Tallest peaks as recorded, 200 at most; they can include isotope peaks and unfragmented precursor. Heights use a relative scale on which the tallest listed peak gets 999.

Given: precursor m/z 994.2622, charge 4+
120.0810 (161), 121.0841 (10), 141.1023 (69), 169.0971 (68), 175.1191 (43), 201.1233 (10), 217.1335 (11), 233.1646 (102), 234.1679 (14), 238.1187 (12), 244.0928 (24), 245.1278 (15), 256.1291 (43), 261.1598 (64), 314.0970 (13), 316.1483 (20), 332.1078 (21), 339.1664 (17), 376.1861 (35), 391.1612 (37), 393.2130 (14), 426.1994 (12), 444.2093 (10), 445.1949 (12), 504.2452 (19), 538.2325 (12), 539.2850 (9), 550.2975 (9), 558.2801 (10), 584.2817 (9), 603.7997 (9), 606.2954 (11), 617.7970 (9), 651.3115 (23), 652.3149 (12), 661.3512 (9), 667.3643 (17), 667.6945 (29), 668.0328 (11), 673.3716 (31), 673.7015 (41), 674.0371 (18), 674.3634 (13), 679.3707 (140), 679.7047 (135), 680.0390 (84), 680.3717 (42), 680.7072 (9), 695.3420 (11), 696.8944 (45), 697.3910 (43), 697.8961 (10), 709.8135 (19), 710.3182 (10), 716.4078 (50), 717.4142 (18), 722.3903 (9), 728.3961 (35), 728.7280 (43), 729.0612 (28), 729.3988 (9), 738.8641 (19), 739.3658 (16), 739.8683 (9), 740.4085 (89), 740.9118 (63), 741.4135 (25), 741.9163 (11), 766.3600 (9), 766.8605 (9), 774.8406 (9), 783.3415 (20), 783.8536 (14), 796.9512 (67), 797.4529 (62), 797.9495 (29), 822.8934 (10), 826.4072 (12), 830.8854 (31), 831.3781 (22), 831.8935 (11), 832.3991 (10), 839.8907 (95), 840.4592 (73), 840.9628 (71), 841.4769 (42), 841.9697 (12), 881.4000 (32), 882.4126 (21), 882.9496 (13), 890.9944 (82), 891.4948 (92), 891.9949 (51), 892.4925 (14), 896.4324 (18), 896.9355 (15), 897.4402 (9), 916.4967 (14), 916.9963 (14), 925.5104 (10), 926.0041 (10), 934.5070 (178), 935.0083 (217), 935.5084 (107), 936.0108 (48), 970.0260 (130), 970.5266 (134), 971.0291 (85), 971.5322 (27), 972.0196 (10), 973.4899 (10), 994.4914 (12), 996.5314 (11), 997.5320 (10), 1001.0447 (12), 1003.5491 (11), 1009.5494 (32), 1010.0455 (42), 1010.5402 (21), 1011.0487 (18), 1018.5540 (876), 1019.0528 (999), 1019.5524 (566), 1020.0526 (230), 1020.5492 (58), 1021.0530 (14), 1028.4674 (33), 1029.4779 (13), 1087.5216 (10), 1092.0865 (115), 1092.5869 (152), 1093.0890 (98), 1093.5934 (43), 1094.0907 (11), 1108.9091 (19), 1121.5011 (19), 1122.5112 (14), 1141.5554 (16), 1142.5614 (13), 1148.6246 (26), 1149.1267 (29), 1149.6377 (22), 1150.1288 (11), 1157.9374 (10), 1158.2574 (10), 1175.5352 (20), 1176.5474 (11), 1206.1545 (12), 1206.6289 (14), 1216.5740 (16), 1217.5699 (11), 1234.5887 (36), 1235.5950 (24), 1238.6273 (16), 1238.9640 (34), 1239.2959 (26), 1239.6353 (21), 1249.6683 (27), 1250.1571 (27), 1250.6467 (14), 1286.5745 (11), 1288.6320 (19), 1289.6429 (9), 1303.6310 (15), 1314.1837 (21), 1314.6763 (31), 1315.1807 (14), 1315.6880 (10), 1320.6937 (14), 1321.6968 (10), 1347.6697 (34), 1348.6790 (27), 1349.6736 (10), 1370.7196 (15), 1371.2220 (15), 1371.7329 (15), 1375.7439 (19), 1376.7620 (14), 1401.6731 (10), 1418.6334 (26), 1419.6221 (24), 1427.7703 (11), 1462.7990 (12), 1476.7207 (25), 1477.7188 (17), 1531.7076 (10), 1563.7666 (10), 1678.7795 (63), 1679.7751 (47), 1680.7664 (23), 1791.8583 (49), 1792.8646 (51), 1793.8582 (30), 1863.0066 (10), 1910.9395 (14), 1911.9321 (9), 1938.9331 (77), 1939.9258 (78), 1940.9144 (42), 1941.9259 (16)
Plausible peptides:
1. LFDQFFGEHLLESDLFPASTSLSPFYLRPPSFLR	99%
Modified residues: none
Backbone bonds with an ion: 21 of 33
From protein: Alpha-crystallin B chain (CRYAB, P02510)
Location: 23-56
Organism: Bos taurus
Observed mass: 3973.020 Da
Matched peaks: 120.0810 = Imm-F, 121.0841 = Imm-F 13C, 141.1023 = int PA-28, 169.0971 = int PA, 175.1191 = y1, 201.1233 = int SL, 217.1335 = int FP-28, 233.1646 = a2, 234.1679 = a2 13C, 238.1187 = int PAS-18, 244.0928 = int DQ, 245.1278 = int FP, 256.1291 = int PAS, 261.1598 = b2, 314.0970 = int ESD-18, 316.1483 = int SDL, 332.1078 = int ESD, 376.1861 = b3, 391.1612 = int FDQ, 444.2093 = int PASTS, 445.1949 = int LESD, 504.2452 = b4, 538.2325 = int FDQF, 617.7970 = b10^2, 651.3115 = b5, 652.3149 = b5 13C, 679.3707 = y18^3, 679.7047 = y18^3 13C, 680.0390 = y18^3 13C2, 680.3717 = y18^3 13C3, 696.8944 = y11^2, 697.3910 = y11^2 13C, 697.8961 = y11^2 13C2, 716.4078 = y6, 717.4142 = y6 13C, 728.3961 = y19^3, 728.7280 = y19^3 13C, 729.0612 = y19^3 13C2, 729.3988 = y19^3 13C3, 738.8641 = b12^2, 739.3658 = b12^2 13C, 739.8683 = b12^2 13C2, 740.4085 = y12^2, 740.9118 = y12^2 13C, 741.4135 = y12^2 13C2, 741.9163 = y12^2 13C3, 796.9512 = y13^2, 797.4529 = y13^2 13C, 797.9495 = y13^2 13C2, 830.8854 = b14-18^2, 839.8907 = b14^2, 840.4592 = y14^2, 840.9628 = y14^2 13C, 890.9944 = y15^2, 891.4948 = y15^2 13C, 891.9949 = y15^2 13C2, 892.4925 = y15^2 13C3, 896.4324 = b15^2, 896.9355 = b15^2 13C, 897.4402 = b15^2 13C2, 925.5104 = y16-18^2, 926.0041 = y16-18^2 13C, 934.5070 = y16^2, 935.0083 = y16^2 13C, 935.5084 = y16^2 13C2, 936.0108 = y16^2 13C3, 970.0260 = y17^2, 970.5266 = y17^2 13C, 971.0291 = y17^2 13C2, 971.5322 = y17^2 13C3, 1009.5494 = y18-18^2, 1010.0455 = y18-18^2 13C, 1010.5402 = y18-18^2 13C2, 1011.0487 = y18-18^2 13C3, 1018.5540 = y18^2, 1019.0528 = y18^2 13C, 1019.5524 = y18^2 13C2, 1020.0526 = y18^2 13C3, 1092.0865 = y19^2, 1092.5869 = y19^2 13C, 1093.0890 = y19^2 13C2, 1093.5934 = y19^2 13C3, 1121.5011 = b9, 1122.5112 = b9 13C, 1148.6246 = y20^2, 1149.1267 = y20^2 13C, 1149.6377 = y20^2 13C2, 1206.1545 = y21^2, 1216.5740 = b10-18, 1217.5699 = b10-18 13C, 1234.5887 = b10, 1235.5950 = b10 13C, 1238.6273 = y32^3, 1238.9640 = y32^3 13C, 1239.2959 = y32^3 13C2, 1239.6353 = y32^3 13C3, 1249.6683 = y22^2, 1314.1837 = y23^2, 1314.6763 = y23^2 13C, 1315.1807 = y23^2 13C2, 1315.6880 = y23^2 13C3, 1347.6697 = b11, 1348.6790 = b11 13C, 1349.6736 = b11 13C2, 1370.7196 = y24^2, 1371.2220 = y24^2 13C, 1371.7329 = y24^2 13C2, 1375.7439 = y11-17, 1462.7990 = y12-17, 1476.7207 = b12, 1477.7188 = b12 13C, 1563.7666 = b13, 1678.7795 = b14, 1679.7751 = b14 13C, 1680.7664 = b14 13C2, 1791.8583 = b15, 1792.8646 = b15 13C, 1793.8582 = b15 13C2, 1910.9395 = a16, 1911.9321 = a16 13C, 1938.9331 = b16, 1939.9258 = b16 13C, 1940.9144 = b16 13C2, 1941.9259 = b16 13C3

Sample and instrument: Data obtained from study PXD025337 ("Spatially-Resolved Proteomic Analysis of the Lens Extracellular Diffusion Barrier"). Material from Bos taurus was analysed. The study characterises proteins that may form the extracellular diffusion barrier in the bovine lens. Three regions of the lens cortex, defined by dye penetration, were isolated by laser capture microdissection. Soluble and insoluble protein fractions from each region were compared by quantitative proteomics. The sample: material: lens cortex (laser capture microdissected). Proteolysis: trypsin. The mass spectrometer used was Q Exactive Plus, with HCD as the fragmentation method.